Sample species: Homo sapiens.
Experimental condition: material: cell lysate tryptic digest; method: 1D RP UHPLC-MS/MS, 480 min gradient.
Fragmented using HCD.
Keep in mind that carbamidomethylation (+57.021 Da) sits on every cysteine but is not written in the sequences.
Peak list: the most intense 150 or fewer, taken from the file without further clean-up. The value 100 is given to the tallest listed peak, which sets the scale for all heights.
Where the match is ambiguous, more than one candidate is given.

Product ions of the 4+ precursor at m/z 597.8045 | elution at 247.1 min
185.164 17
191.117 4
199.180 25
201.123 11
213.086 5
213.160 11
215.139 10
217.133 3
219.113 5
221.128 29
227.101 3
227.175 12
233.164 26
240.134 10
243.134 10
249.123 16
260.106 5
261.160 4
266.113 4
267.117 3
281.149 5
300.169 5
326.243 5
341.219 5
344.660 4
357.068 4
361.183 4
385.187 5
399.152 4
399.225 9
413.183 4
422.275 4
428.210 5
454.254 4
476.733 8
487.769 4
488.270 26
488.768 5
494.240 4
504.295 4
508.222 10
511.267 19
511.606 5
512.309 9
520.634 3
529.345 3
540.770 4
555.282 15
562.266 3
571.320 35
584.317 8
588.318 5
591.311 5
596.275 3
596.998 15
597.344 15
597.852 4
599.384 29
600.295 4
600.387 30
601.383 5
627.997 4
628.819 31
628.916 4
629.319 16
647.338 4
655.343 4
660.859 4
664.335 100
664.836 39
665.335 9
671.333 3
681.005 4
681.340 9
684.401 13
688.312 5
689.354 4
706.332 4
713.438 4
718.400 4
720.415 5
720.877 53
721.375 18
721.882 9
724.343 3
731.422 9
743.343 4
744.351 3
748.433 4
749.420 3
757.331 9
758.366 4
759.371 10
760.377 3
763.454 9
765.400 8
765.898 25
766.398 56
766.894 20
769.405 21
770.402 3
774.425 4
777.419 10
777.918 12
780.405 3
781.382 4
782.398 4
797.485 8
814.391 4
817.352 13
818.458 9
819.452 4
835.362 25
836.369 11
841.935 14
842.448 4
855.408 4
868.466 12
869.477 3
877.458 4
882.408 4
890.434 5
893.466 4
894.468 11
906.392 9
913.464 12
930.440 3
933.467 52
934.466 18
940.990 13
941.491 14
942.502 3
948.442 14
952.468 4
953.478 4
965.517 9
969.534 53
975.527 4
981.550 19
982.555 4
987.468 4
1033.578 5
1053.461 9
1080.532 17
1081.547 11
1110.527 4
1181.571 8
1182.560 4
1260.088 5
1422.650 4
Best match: TFVCPTEIIAFSDRAEEFKK
Match confidence: confident
Explained intensity: 31%
Bond coverage: 11 of 19
Protein match: Peroxiredoxin-1 (PRDX1, Q06830)
Residues: 49-68
Taxon: Homo sapiens
Interpreted peaks:
422.275 y3
454.254 y7++
555.282 y9++
628.819 y10++
664.335 y11++
720.877 y12++
777.419 y13++
841.935 y14++
940.990 y16++
681.005 y17+++
249.123 b2
508.222 b4
835.362 b7
948.442 b8
688.312 b6-H2O
817.352 b7-H2O
930.440 b8-H2O
221.128 a2
629.319 y10++ 13C
664.836 y11++ 13C
665.335 y11++ 13C2
681.340 y17+++ 13C
721.375 y12++ 13C
721.882 y12++ 13C2
777.918 y13++ 13C
836.369 b7 13C
941.491 y16++ 13C